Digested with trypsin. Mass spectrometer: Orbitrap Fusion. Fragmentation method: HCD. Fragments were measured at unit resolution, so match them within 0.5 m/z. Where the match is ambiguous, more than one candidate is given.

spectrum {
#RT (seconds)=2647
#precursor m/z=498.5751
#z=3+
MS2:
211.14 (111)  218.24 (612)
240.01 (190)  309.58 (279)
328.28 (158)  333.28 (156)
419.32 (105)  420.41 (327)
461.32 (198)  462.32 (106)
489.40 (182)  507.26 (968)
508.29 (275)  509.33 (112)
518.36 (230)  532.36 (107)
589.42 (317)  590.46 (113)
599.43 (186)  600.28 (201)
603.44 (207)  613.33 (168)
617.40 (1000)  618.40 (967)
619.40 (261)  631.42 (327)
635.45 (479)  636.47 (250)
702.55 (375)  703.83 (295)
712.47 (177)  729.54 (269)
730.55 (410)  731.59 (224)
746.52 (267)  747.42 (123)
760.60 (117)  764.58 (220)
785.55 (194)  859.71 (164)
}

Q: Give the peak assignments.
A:
m/z 218.24: y2
m/z 333.28: y3
m/z 420.41: y4
m/z 489.40: y5-18
m/z 507.26: y5
m/z 508.29: y5 isotope
m/z 532.36: a5
m/z 589.42: a6
m/z 617.40: b6
m/z 635.45: y6
m/z 636.47: y6 isotope
m/z 712.47: b7-18
m/z 730.55: b7
m/z 731.59: b7 isotope
m/z 764.58: y7

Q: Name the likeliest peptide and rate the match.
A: VPTFDGLEQSSDAK [firm, 99%]

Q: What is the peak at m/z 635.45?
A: The peak at m/z 635.45 is assigned to y6, which represents the last 6 residues (QSSDAK), charge 1+.